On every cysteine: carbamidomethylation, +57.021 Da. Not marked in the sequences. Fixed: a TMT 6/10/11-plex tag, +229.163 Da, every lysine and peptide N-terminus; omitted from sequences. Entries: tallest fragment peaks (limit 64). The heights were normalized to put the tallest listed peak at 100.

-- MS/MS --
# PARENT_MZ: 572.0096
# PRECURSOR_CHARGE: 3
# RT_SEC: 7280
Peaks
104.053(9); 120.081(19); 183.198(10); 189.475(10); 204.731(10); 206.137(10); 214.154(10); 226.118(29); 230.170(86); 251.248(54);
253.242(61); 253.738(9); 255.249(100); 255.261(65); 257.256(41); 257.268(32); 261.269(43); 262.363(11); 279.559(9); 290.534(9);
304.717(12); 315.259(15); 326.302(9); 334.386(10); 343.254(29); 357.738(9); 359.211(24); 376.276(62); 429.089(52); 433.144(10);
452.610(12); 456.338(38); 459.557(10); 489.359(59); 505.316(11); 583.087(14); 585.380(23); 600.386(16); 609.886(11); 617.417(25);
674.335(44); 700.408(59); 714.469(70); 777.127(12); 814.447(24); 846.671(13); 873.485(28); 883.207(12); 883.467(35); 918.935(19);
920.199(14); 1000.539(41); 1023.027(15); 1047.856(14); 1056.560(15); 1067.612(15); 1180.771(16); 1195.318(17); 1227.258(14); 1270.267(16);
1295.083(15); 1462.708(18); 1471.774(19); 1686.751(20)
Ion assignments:
376.276,y1+
489.359,y2+
617.417,y3+
714.469,y4+
357.738,y4++
343.254,b1+
456.338,b2+
585.380,b3+
700.408,b4+
814.447,b5+
600.386,y3-NH3+
883.467,b6-H2O+
315.259,a1+
230.170,cleaved tag
Best match: ILEDNSVPQIK
P(correct): 0.99
Modified residues: only the fixed ones | Elemental formula: C71[13C]8H134N16[15N]2O23 | Mass error: -0.5 ppm | Explained intensity: 33% | Precursor neutral mass: 1713.007 Da | Stretches of unproven order: S6-V7

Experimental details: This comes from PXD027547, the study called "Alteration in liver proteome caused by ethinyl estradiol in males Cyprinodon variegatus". Organism: Cyprinodon variegatus. The digestion used trypsin. MS instrument: LTQ Orbitrap Elite.